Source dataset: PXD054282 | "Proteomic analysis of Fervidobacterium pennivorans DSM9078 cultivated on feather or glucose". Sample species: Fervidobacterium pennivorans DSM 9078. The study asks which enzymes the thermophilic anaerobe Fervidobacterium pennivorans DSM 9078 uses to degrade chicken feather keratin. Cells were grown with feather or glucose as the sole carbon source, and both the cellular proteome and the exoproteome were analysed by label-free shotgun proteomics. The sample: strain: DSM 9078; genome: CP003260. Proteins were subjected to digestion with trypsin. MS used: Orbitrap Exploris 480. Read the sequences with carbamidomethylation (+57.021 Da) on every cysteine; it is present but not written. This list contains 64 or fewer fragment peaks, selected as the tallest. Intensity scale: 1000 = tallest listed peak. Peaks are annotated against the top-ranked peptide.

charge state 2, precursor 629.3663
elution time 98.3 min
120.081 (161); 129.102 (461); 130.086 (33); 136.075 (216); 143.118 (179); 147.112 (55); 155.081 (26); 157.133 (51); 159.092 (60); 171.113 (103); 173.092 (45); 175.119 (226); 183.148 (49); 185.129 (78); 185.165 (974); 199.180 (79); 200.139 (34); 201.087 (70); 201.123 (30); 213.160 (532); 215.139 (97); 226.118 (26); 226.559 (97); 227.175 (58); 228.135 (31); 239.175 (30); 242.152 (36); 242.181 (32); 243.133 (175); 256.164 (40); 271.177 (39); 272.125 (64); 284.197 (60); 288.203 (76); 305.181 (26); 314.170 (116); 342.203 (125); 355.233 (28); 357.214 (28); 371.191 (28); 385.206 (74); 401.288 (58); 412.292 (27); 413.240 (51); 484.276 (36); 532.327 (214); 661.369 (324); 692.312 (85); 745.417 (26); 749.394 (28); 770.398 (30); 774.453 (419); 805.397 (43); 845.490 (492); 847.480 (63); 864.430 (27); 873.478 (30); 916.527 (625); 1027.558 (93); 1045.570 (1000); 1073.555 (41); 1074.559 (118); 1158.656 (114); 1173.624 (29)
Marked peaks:
157.133: internal AL-CO
173.092: internal EA-CO
175.119: y1+
185.129: internal AL
185.165: a2+
199.180: internal IL-CO
201.087: internal EA
213.160: b2+
215.139: internal LE-CO
227.175: internal IL
243.133: internal LE
256.164: internal AAL
271.177: y2-NH3+
272.125: internal EAA
288.203: y2+
314.170: internal LEA
342.203: b3+
385.206: internal LEAA
401.288: y3+
413.240: b4+
484.276: b5+
532.327: y4+
661.369: y5+
774.453: y6+
845.490: y7+
916.527: y8+
1027.558: y9-H2O+
1045.570: y9+
1158.656: y10+
Best candidate: VLEAALEMILR (99%)
Monoisotopic mass: 1256.7162 Da | Error: +1.4 ppm | Explained intensity: 73% | Cleavages seen: 10 of 10 | Protein: DNA polymerase III PolC-type (polC, H9UEM6) | Residues: 1296-1306 | Precursor neutral mass: 1256.718 Da